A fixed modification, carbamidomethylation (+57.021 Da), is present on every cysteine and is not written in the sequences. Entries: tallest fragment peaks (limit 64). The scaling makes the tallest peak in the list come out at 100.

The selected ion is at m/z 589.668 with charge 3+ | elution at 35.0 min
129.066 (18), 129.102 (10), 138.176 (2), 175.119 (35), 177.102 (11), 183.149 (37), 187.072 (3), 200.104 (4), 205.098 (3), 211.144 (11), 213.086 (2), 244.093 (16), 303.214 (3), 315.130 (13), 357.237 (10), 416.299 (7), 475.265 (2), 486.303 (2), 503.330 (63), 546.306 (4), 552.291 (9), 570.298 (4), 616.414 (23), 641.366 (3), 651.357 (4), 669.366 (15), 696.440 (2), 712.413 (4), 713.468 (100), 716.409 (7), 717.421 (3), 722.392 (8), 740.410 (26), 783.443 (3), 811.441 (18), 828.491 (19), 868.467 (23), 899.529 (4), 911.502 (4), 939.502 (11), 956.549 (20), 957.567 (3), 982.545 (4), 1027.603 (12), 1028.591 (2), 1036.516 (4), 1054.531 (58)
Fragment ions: 175.119 -> y1 +R; 303.214 -> y2 +K; 416.299 -> y3 +L; 503.330 -> y4 +S; 616.414 -> y5 +I; 713.468 -> y6 +P; 357.237 -> y6^2; 828.491 -> y7 +D; 899.529 -> y8 +A; 956.549 -> y9 +G; 1027.603 -> y10 +A; 187.072 -> b2 +EG; 570.298 -> b5 +LRN; 669.366 -> b6 +V; 740.410 -> b7 +A; 811.441 -> b8 +A; 868.467 -> b9 +G; 939.502 -> b10 +A; 1054.531 -> b11 +D; 486.303 -> y4-17; 696.440 -> y6-17; 552.291 -> b5-18; 651.357 -> b6-18; 722.392 -> b7-18; 1036.516 -> b11-18; 712.413 -> a7; 783.443 -> a8; 911.502 -> a10; 129.066 -> internal AG; 183.149 -> internal PI-28; 200.104 -> internal AAG; 211.144 -> internal PI; 213.086 -> internal DP; 244.093 -> internal GAD; 315.130 -> internal AGAD
Proposed sequence: EGLRNVAAGADPISLKR, very high, 99%
Modified residues: none
Molecular formula: C75H131N25O24
Calculated monoisotopic mass: 1765.9799 Da
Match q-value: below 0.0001
Observed mass: 1765.982 Da

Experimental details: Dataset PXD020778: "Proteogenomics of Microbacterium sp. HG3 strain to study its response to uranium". The sample was prepared from Microbacterium sp. Sample conditions: strain: HG3. The protease used was trypsin. Acquisition was done on Q Exactive HF.